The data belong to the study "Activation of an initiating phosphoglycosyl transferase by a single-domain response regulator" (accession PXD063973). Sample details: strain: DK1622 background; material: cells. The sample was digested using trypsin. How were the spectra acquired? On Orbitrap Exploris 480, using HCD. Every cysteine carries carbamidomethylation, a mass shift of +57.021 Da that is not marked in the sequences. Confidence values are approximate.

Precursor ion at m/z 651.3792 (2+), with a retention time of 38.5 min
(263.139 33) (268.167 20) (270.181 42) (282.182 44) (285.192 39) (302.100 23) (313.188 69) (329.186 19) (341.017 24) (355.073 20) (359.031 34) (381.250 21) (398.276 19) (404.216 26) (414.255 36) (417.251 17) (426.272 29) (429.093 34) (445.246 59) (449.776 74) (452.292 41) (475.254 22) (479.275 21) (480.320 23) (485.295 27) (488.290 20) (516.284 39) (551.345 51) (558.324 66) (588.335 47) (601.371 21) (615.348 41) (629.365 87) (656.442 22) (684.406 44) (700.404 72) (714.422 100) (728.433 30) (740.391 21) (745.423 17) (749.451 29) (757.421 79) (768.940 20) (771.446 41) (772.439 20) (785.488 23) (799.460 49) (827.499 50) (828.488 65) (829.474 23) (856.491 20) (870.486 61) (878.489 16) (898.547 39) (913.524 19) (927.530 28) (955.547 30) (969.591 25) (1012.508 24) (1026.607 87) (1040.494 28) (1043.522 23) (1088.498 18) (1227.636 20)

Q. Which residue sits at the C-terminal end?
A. Glycine, written G.

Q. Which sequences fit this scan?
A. VVAPALYIAAGISG [near certain]

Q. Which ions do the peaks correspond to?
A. b7+ at 714.422, b11+ at 1026.607, int(PALYIA) at 629.365, int(IAAG) at 313.188, int(PALY) at 445.246, b6+ at 551.345, b8+ at 827.499, y7+ at 588.335, int(PAL) at 282.182, b3+ at 270.181, b9+ at 898.547, y5+ at 404.216, b10+ at 969.591, y6+ at 475.254, int(VAP) at 268.167, int(AGIS) at 329.186

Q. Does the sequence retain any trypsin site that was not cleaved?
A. It has none.

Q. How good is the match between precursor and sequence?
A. Theoretical m/z = 651.3768, thus error = +3.7 ppm.

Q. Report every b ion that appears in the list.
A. b3, b6, b7, b8, b9, b10 and b11.